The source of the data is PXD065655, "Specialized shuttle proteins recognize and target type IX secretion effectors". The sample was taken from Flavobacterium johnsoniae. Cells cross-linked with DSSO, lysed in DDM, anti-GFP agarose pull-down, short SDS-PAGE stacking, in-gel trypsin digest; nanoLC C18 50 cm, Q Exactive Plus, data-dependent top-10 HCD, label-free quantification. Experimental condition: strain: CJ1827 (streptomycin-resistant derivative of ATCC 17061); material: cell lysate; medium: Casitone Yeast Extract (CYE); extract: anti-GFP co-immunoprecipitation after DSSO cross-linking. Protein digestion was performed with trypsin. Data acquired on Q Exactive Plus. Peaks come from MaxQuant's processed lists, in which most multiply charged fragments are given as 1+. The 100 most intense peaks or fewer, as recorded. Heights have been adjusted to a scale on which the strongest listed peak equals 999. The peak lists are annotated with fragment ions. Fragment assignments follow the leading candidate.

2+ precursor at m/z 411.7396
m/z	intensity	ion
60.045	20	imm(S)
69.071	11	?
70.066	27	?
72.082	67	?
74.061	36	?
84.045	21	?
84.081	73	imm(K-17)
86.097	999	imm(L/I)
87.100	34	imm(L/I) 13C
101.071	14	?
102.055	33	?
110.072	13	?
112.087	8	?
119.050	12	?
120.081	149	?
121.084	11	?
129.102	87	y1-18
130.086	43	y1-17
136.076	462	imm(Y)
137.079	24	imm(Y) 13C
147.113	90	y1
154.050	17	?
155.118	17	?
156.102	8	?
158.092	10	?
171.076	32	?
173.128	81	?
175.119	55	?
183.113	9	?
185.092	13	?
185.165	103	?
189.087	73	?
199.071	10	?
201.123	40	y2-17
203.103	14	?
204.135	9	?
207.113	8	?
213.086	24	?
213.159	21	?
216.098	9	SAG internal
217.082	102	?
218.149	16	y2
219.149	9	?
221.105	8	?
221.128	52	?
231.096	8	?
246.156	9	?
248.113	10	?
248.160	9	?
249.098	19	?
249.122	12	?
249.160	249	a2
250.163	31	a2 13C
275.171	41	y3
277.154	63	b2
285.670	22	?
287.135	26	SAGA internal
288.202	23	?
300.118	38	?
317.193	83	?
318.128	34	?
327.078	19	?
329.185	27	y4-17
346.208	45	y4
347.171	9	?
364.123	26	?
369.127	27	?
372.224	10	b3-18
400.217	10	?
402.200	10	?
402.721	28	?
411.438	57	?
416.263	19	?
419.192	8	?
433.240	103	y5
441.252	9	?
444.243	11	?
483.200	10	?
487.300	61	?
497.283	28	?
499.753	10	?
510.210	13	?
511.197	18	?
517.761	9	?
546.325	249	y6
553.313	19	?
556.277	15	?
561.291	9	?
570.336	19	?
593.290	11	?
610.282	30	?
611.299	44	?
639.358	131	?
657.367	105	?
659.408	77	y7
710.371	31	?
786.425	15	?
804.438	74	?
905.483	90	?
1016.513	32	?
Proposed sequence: YLISAGAK (confidence 0.99)
Mods: none
Formula: C38H63N9O11
Bond coverage: 7 of 7
From protein: Ankyrin (Fjoh_4067, A5FCJ6)
Location: 456-463
Order not shown by the fragments: none